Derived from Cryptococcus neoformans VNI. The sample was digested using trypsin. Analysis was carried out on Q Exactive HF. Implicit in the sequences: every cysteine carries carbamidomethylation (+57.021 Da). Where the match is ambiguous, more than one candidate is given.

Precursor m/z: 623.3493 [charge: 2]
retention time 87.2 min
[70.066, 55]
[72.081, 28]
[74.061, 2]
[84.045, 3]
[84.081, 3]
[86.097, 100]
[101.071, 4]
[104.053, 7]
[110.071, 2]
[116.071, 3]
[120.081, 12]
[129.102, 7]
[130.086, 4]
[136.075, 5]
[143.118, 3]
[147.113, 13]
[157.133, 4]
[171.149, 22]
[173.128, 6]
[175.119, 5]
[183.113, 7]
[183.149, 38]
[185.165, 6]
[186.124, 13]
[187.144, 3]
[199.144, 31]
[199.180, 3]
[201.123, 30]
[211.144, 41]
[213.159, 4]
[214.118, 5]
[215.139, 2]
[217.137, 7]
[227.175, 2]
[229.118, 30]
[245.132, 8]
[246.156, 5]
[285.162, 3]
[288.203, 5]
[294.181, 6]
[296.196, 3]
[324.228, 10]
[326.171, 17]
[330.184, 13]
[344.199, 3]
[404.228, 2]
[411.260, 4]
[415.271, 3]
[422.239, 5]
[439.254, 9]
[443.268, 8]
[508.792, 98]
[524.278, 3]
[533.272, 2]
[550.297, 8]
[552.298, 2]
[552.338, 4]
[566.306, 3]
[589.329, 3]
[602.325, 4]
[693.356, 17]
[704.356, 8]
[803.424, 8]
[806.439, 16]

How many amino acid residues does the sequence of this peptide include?
11 residues.

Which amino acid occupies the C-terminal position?
That is arginine (R).

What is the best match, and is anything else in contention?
{"VVMLVDDSIVR": 0.99}

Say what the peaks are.
72.081 imm. V; 86.097 imm. L/I; 104.053 imm. M; 171.149 a2; 175.119 y1; 199.144 b2; 330.184 b3; 344.199 int(VML); 415.271 a4; 443.268 b4; 524.278 y9++; 589.329 y5; 704.356 y6; 803.424 y7

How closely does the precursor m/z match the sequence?
Calc. m/z 623.3472, error +3.4 ppm.

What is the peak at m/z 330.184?
The peak at m/z 330.184 is the ion b3, which here means the first 3 residues (VVM), charge 1+.